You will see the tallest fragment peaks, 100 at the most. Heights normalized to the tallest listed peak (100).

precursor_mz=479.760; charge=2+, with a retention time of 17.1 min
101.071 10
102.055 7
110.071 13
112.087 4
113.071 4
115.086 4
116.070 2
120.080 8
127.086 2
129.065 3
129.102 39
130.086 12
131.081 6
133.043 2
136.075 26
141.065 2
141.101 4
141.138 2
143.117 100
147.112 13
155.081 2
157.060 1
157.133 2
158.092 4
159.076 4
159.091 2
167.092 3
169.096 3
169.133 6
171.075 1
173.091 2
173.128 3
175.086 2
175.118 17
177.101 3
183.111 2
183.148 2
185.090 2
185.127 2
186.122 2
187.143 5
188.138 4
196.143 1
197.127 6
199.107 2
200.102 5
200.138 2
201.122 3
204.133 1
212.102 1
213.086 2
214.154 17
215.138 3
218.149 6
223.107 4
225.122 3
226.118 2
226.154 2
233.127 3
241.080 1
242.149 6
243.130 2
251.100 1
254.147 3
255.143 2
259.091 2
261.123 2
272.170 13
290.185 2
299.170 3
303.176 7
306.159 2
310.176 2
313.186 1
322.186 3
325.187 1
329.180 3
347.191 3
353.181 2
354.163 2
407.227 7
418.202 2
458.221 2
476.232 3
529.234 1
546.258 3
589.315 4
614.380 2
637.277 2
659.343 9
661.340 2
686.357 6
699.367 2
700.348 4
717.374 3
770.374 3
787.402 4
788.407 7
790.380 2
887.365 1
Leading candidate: (+57.02)-LAQLEEAK [good, 85%]; another sequence or form [speculative, 15%]
Modifications: carbamidomethylation on the N-terminus
Cleavages seen: 7 of 7
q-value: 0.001
Protein: ATP synthase peripheral stalk subunit b, mitochondrial (ATP5PB, P24539)
Position in protein: 132-139
Species: Homo sapiens
Observed mass: 957.505 Da
Ions assigned:
  147.112 y(1)
  218.149 y(2)
  347.191 y(3)
  476.232 y(4)
  589.315 y(5)
  717.374 y(6)
  788.407 y(7)
  242.149 b(2)
  129.102 y(1)-H2O
  130.086 y(1)-NH3
  200.138 y(2)-H2O
  201.122 y(2)-NH3
  329.180 y(3)-H2O
  458.221 y(4)-H2O
  699.367 y(6)-H2O
  700.348 y(6)-NH3
  353.181 b(3)-NH3
  143.117 a(1)
  214.154 a(2)
  313.186 internal AQL
  101.071 imm. Q
  102.055 imm. E

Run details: The material is from Homo sapiens. Experimental condition: strain: HEK-293T; material: cell lysate; treatment: anti-Flag pull-down of Flag-S100A6; genotype: overexpression of Flag-S100A6; extract: anti-Flag immunoprecipitate, SDS-PAGE gel band. The protein sample was treated with trypsin for digestion. Recorded with HCD fragmentation (instrument: Q Exactive).